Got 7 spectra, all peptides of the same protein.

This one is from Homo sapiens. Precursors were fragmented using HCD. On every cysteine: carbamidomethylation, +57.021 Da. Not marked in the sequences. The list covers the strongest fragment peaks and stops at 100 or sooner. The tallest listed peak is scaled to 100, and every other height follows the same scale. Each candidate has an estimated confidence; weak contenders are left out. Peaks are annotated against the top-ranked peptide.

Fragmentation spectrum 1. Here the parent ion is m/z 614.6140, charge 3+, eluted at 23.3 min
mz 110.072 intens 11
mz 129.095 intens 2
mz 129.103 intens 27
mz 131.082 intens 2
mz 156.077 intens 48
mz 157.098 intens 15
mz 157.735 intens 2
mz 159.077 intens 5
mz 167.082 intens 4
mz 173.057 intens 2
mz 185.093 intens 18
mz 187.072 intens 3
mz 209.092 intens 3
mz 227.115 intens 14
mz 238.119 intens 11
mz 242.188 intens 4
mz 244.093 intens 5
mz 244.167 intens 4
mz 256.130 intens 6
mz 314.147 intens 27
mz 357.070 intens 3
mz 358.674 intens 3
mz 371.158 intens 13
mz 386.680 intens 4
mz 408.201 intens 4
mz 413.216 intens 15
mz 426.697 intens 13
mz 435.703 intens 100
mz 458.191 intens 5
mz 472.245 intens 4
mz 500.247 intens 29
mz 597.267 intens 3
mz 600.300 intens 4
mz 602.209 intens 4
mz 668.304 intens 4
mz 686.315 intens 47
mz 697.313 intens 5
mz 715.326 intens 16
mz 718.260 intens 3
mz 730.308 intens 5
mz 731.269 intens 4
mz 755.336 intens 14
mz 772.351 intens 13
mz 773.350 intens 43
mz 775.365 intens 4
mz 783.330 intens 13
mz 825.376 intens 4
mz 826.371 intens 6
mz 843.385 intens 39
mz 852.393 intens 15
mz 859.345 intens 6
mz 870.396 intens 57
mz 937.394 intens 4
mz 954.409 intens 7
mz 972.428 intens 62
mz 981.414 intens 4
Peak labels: y1 = 156.08, y2 = 227.12, y3 = 314.15, y4 = 413.22, y5 = 500.25, y7 = 686.32, y8 = 773.35, y9 = 870.40, y9^2 = 435.70, b2 = 242.19, b4 = 472.25, b5 = 600.30, b6 = 715.33, b7 = 772.35, b7^2 = 386.68, b8 = 843.39, b9 = 972.43, y6-H2O = 597.27, y7-H2O = 668.30, y9-H2O = 852.39, y9-H2O^2 = 426.70, y10-H2O = 981.41, b6-H2O = 697.31, b7-NH3 = 755.34, b8-H2O = 825.38, b8-NH3 = 826.37, b9-H2O = 954.41, int(SA-CO) = 131.08, int(PS-CO) = 157.10, int(SA) = 159.08, int(PS-H2O) = 167.08, int(DG) = 173.06, int(PS) = 185.09, int(AN(deam)) = 187.07, int(PSA-H2O) = 238.12, int(DQ) = 244.09, int(PSA) = 256.13, int(PSAN(deam)) = 371.16, int(PSAN(deam)S) = 458.19, immonium H = 110.07
Putative peptide: LKDDQDGAEPSAN(deam)SVSAH 98%

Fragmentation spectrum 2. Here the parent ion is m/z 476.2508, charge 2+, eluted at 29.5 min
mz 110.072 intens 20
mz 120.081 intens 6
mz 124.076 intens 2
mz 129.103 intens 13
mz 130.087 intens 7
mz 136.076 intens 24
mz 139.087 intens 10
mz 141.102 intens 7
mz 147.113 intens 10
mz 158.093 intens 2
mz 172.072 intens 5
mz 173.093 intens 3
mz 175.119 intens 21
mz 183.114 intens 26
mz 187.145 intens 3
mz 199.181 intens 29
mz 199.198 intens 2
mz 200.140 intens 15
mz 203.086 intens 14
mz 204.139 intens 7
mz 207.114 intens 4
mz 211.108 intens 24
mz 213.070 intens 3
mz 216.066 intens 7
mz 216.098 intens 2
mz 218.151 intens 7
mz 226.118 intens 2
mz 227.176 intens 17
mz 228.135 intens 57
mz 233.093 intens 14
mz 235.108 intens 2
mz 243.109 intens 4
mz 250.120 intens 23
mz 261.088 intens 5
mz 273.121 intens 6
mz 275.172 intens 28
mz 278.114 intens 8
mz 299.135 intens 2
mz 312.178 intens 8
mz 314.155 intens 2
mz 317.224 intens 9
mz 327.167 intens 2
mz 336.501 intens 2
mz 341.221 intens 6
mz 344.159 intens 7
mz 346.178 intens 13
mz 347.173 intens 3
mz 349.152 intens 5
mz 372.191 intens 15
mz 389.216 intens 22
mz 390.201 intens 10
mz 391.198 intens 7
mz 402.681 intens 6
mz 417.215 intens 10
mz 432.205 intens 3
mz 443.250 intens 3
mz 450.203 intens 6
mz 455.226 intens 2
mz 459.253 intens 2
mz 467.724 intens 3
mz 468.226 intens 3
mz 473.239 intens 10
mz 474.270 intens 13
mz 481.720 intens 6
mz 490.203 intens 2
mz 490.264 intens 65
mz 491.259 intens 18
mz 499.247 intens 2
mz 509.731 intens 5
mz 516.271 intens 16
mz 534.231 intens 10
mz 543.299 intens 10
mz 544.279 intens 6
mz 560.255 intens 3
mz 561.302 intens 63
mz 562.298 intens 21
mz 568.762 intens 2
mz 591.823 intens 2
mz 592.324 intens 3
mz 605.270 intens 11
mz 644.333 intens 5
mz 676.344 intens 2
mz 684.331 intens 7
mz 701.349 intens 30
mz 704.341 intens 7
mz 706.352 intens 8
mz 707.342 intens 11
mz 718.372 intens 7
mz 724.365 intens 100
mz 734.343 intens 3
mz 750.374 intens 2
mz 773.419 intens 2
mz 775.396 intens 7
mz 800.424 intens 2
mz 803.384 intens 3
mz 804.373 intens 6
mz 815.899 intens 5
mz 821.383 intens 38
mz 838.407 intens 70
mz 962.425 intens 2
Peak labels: y1 = 147.11, y2 = 218.15, y3 = 275.17, y4 = 389.22, y5 = 490.26, y6 = 561.30, y7 = 724.37, y8 = 838.41, b2 = 228.14, b3 = 391.20, b7 = 734.34, y1-H2O = 129.10, y1-NH3 = 130.09, y4-NH3 = 372.19, y5-NH3 = 473.24, y6-NH3 = 544.28, y7-H2O = 706.35, y7-NH3 = 707.34, y8-NH3 = 821.38, b2-NH3 = 211.11, a2 = 200.14, int(NG) = 172.07, int(AT) = 173.09, int(YA-CO) = 207.11, int(TN) = 216.10, int(YA) = 235.11, int(NGA) = 243.11, int(NY-CO) = 250.12, int(TNG) = 273.12, int(NY) = 278.11, int(ATNG) = 344.16, int(NYA) = 349.15, int(NYAT) = 450.20, immonium Y = 136.08
Putative peptide: INYATNGAK 99%

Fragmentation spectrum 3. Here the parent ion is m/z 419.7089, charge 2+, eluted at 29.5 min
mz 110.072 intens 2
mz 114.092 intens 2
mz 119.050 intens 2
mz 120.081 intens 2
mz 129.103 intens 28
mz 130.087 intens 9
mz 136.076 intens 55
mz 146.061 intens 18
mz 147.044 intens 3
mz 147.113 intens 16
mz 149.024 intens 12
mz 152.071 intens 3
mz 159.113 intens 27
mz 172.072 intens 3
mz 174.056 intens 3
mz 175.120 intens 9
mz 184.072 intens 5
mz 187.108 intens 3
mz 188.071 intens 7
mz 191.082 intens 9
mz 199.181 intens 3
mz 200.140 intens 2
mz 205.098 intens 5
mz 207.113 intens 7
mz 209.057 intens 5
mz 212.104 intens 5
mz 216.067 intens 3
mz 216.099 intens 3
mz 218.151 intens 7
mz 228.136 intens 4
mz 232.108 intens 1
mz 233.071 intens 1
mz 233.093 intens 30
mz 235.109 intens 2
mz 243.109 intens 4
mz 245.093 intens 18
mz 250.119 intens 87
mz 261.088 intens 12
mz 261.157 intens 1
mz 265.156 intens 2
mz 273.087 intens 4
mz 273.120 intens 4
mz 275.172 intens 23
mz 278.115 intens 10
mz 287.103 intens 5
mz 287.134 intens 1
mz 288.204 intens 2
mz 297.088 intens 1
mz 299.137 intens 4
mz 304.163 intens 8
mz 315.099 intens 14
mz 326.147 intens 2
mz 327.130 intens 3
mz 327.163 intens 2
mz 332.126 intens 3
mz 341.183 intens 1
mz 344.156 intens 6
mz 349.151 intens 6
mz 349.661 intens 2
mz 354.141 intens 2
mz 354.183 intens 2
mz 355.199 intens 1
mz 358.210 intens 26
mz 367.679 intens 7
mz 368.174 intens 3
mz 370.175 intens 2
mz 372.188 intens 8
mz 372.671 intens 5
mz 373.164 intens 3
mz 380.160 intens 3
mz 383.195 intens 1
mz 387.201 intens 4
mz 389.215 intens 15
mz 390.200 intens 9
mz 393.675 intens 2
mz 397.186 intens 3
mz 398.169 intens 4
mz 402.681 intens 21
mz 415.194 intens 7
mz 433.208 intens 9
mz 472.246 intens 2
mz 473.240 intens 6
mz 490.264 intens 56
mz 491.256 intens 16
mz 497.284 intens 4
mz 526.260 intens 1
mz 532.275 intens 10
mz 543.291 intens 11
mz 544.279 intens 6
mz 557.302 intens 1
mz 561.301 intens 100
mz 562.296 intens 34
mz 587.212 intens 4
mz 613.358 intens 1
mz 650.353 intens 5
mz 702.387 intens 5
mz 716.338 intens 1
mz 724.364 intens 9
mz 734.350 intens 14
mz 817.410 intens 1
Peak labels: y1 = 147.11, y2 = 218.15, y3 = 275.17, y4 = 389.22, y5 = 490.26, y6 = 561.30, y7 = 724.36, b2 = 278.12, b3 = 349.15, y1-H2O = 129.10, y1-NH3 = 130.09, y2-H2O = 200.14, y4-NH3 = 372.19, y5-NH3 = 473.24, y6-H2O = 543.29, y6-NH3 = 544.28, b2-NH3 = 261.09, b3-NH3 = 332.13, a2 = 250.12, int(NG) = 172.07, int(YA-CO) = 207.11, int(TN) = 216.10, int(YA) = 235.11, int(NGA) = 243.11, int(TNG) = 273.12, int(ATN) = 287.13, int(ATNG) = 344.16, immonium Y = 136.08
Putative peptide: NYATNGAK 99%

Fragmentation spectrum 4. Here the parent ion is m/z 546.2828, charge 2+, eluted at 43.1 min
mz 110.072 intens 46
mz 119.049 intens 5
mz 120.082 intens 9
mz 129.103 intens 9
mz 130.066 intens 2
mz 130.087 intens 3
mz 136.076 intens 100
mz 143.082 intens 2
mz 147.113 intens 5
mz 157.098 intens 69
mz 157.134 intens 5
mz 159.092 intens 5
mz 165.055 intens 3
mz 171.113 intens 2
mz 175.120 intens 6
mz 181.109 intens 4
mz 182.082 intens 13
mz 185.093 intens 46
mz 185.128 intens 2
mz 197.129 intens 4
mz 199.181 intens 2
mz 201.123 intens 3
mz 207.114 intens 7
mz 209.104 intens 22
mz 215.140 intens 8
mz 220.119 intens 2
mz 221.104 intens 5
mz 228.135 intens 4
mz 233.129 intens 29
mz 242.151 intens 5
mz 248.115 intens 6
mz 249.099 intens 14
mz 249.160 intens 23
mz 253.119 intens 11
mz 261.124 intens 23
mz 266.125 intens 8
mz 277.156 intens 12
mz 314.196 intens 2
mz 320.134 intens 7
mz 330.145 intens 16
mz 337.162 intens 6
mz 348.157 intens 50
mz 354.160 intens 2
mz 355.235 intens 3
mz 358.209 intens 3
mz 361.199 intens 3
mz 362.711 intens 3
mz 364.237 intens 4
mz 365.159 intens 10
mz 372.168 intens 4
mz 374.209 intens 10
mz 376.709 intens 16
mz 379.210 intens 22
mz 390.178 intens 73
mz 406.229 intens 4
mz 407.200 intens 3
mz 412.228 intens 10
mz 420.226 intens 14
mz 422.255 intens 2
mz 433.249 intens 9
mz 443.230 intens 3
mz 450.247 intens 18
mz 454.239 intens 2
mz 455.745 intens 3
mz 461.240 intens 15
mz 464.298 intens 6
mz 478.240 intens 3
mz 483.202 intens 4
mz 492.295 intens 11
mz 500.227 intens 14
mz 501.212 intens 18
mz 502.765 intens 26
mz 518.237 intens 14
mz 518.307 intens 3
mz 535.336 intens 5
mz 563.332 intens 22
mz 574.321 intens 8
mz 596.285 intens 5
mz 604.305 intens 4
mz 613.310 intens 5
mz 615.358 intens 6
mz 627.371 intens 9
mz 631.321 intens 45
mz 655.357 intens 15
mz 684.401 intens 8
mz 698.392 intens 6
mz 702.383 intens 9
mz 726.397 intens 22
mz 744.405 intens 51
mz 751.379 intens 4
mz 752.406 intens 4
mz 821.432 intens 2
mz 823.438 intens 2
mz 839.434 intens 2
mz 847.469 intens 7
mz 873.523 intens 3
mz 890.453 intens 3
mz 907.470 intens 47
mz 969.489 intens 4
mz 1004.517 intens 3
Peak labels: y1 = 182.08, y2 = 253.12, y3 = 390.18, y4 = 518.24, y5 = 631.32, y6 = 744.41, y7 = 907.47, y7^2 = 454.24, y8 = 1004.52, y8^2 = 502.77, b2 = 185.09, b3 = 348.16, b4 = 461.24, b5 = 574.32, b6 = 702.38, b7^2 = 420.23, b8^2 = 455.75, y3-H2O = 372.17, y4-H2O = 500.23, y4-NH3 = 501.21, b3-H2O = 330.15, b4-H2O = 443.23, b7-H2O = 821.43, a2 = 157.10, a4 = 433.25, int(HA-CO) = 181.11, int(HA) = 209.10, int(PY-CO) = 233.13, int(LQ) = 242.15, int(YL-CO) = 249.16, int(PY) = 261.12, int(QH) = 266.13, int(YL) = 277.16, int(QHA) = 337.16, int(LLQ) = 355.24, int(PYL) = 374.21, int(LQH) = 379.21, int(LQHA) = 450.25, int(LLQH) = 492.30, int(PYLLQH) = 752.41, immonium H = 110.07, immonium Y = 136.08
Putative peptide: SPYLLQHAY 99%

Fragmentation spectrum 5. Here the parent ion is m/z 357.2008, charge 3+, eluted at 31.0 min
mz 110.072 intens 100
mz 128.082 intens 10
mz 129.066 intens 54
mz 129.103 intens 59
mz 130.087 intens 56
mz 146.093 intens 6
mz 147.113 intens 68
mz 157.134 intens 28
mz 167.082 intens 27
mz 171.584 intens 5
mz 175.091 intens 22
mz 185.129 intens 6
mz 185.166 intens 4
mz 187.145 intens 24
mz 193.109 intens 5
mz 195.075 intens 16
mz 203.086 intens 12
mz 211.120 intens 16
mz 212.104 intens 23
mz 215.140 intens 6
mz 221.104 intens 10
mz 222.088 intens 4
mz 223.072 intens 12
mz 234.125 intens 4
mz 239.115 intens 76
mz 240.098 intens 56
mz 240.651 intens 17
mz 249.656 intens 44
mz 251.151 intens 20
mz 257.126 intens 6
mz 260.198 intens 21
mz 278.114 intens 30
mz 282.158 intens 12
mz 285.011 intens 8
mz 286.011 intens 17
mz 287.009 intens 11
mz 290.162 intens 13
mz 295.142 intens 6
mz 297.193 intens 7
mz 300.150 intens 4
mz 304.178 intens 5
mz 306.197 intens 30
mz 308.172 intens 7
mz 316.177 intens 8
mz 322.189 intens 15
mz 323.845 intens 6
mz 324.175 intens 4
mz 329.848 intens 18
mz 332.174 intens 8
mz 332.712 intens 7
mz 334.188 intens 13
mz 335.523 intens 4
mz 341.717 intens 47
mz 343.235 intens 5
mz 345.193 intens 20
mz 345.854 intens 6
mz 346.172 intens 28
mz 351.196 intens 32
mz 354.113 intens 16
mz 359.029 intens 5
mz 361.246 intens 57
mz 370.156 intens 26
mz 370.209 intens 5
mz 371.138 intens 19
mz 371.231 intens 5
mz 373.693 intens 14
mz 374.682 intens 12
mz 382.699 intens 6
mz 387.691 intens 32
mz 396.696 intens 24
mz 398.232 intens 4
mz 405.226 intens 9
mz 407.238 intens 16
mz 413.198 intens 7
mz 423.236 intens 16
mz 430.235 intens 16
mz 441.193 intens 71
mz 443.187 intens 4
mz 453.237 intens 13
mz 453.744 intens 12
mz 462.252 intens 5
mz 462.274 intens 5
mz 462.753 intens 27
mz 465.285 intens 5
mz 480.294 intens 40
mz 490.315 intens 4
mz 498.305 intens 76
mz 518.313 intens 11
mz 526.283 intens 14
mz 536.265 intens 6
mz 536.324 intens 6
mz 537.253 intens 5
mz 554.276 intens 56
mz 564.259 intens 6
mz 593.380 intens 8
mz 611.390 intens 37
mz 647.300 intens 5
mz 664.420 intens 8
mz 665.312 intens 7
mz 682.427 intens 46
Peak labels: y1 = 147.11, y2 = 260.20, y3 = 361.25, y4 = 498.31, y4^2 = 249.66, y5 = 611.39, y5^2 = 306.20, y6 = 682.43, y6^2 = 341.72, y7^2 = 407.24, b2 = 257.13, y1-H2O = 129.10, y1-NH3 = 130.09, y3-H2O = 343.24, y4-H2O = 480.29, y4-H2O^2 = 240.65, y5-H2O = 593.38, y5-H2O^2 = 297.19, y6-H2O = 664.42, y6-H2O^2 = 332.71, y7-H2O^2 = 398.23, y8-NH3^2 = 462.75, b2-H2O = 239.12, b2-NH3 = 240.10, b3-H2O = 370.16, b3-NH3 = 371.14, b4-H2O = 441.19, b5-H2O = 554.28, b6-H2O^2 = 346.17, b7-H2O^2 = 396.70, b8-H2O^2 = 453.24, precursor-H2O^3 = 351.20, int(AL-CO) = 157.13, int(MA-CO) = 175.09, int(AL) = 185.13, int(TL-CO) = 187.15, int(MA) = 203.09, int(TL) = 215.14, int(LH) = 251.15, int(ALH) = 322.19, int(ALHT) = 423.24, int(LHTL) = 465.29, immonium H = 110.07
Putative peptide: QQMALHTLK 99%

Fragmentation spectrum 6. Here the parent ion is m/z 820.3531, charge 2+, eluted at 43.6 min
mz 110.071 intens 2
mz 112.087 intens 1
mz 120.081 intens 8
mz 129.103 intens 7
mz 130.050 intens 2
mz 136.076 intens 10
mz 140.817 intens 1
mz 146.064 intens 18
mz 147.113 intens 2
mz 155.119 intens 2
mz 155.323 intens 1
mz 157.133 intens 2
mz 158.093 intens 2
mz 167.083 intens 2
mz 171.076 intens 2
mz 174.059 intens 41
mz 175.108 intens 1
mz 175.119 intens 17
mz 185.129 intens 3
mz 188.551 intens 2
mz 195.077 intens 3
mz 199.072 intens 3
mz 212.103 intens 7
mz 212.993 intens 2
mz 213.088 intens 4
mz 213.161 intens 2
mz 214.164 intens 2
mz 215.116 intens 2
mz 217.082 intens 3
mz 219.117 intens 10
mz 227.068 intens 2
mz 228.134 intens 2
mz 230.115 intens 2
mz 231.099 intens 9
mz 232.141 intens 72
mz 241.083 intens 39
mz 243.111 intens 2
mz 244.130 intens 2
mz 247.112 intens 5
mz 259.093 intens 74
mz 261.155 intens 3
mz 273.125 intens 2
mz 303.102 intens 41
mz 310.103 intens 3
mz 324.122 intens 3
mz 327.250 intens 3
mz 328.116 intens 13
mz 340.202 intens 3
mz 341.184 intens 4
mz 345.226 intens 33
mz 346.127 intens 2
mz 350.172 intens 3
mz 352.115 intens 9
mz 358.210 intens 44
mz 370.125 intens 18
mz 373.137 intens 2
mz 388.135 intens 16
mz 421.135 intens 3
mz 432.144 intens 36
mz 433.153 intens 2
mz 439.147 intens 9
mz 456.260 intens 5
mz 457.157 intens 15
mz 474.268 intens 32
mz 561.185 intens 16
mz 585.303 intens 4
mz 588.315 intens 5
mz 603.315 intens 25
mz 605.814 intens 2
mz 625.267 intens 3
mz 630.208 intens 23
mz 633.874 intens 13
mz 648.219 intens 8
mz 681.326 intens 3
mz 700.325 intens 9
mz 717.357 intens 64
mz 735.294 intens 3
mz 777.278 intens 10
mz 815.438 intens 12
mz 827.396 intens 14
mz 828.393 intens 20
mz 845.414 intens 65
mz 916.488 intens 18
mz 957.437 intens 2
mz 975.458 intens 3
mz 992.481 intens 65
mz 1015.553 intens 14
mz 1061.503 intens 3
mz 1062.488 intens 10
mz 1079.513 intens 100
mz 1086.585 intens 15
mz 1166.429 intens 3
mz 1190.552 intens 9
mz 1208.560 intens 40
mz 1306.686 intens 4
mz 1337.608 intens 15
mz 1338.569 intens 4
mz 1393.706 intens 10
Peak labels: y1 = 175.12, y2 = 232.14, y3 = 345.23, y4 = 474.27, y5 = 603.32, y6 = 717.36, y7 = 845.41, y8 = 992.48, y9 = 1079.51, y10 = 1208.56, y11 = 1337.61, b1 = 174.06, b2 = 303.10, b3 = 432.14, b4 = 561.19, b5 = 648.22, b9 = 1166.43, y1-NH3 = 158.09, y2-NH3 = 215.12, y4-H2O = 456.26, y5-H2O = 585.30, y6-NH3 = 700.33, y6-H2O^2 = 350.17, y7-H2O = 827.40, y7-NH3 = 828.39, y8-NH3 = 975.46, y9-H2O = 1061.50, y9-NH3 = 1062.49, y10-H2O = 1190.55, b5-H2O = 630.21, b6-H2O = 777.28, a1 = 146.06, int(ES-H2O) = 199.07, int(ES) = 217.08, int(EE-CO) = 231.10, int(EE-H2O) = 241.08, int(QN) = 243.11, int(EE) = 259.09, int(EES-H2O) = 328.12, int(EES) = 346.13, int(EEE-H2O) = 370.13, int(NEE) = 373.14, int(EEE) = 388.14, immonium R-NH3 = 112.09, immonium F = 120.08
Putative peptide: (ac)-MEEESFQNEEIGR 99%

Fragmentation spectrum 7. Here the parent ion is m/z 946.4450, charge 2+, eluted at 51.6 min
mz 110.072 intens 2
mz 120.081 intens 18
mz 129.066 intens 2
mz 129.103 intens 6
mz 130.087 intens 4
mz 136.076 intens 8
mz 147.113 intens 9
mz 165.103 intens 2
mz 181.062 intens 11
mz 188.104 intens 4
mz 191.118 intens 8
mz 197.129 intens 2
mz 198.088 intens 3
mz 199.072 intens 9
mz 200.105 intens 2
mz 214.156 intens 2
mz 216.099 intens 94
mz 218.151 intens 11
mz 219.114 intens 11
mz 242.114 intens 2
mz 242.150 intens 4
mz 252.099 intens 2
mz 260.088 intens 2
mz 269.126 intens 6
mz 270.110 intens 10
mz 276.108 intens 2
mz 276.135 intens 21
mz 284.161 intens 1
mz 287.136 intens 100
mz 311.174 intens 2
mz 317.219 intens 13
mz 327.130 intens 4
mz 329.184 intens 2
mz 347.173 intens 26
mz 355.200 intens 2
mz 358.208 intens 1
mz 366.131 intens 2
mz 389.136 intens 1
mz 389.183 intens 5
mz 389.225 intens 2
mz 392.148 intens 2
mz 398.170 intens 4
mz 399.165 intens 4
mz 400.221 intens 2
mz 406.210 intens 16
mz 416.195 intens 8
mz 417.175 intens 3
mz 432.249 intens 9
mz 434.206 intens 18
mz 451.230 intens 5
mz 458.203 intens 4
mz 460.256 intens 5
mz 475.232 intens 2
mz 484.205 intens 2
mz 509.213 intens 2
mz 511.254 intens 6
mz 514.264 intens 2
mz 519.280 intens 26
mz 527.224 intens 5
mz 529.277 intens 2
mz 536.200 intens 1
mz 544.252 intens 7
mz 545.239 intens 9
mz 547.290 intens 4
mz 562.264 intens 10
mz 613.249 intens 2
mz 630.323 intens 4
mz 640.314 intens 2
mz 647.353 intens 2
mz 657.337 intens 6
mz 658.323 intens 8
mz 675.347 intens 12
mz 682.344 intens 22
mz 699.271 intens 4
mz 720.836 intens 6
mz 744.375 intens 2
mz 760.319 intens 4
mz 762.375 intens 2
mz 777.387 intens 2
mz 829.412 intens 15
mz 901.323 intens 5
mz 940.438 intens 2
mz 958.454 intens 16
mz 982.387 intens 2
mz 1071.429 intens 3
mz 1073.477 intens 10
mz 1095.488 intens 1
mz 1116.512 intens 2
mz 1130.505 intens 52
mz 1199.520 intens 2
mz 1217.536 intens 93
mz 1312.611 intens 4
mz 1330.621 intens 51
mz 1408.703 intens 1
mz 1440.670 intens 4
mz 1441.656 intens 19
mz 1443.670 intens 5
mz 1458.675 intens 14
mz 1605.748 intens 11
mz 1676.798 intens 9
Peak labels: y1 = 147.11, y2 = 218.15, y3 = 317.22, y4 = 432.25, y5 = 519.28, y6 = 682.34, y7 = 829.41, y8 = 958.45, y9 = 1073.48, y10 = 1130.51, y11 = 1217.54, y12 = 1330.62, y13 = 1458.68, y14 = 1605.75, y15 = 1676.80, b2 = 216.10, b3 = 287.14, b4 = 434.21, b5 = 562.26, b6 = 675.35, b7 = 762.38, y1-H2O = 129.10, y1-NH3 = 130.09, y8-H2O = 940.44, y11-H2O = 1199.52, y12-H2O = 1312.61, y13-H2O = 1440.67, y13-NH3 = 1441.66, y13-H2O^2 = 720.84, b2-H2O = 198.09, b2-NH3 = 199.07, b3-H2O = 269.13, b3-NH3 = 270.11, b4-H2O = 416.20, b4-NH3 = 417.18, b5-H2O = 544.25, b5-NH3 = 545.24, b6-H2O = 657.34, b6-NH3 = 658.32, b7-H2O = 744.38, a2 = 188.10, a4 = 406.21, a6 = 647.35, int(AF-CO) = 191.12, int(QA) = 200.11, int(QL-CO) = 214.16, int(AF) = 219.11, int(QL) = 242.15, int(SGD) = 260.09, int(FQ) = 276.14, int(QLS-H2O) = 311.17, int(QLS) = 329.18, int(QAF) = 347.17, int(YSD) = 366.13, int(DEF) = 392.15, int(FYS) = 398.17, int(AFQL) = 460.26, int(QAFQ) = 475.23, immonium F = 120.08, immonium Y = 136.08
Putative peptide: SQAFQLSGDEFYSDVAK 99%

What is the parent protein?
Spermatogenesis-associated protein 20 (SPATA20, Q8TB22).

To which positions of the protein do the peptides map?
SPYLLQHAY (70-78), MEEESFQNEEIGR (116-128), QQMALHTLK (294-302), SQAFQLSGDEFYSDVAK (346-362), INYATNGAK (529-537), NYATNGAK (530-537), LKDDQDGAEPSANSVSAH (634-651).

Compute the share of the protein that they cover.
Coverage: 75 of 786 residues, 10%.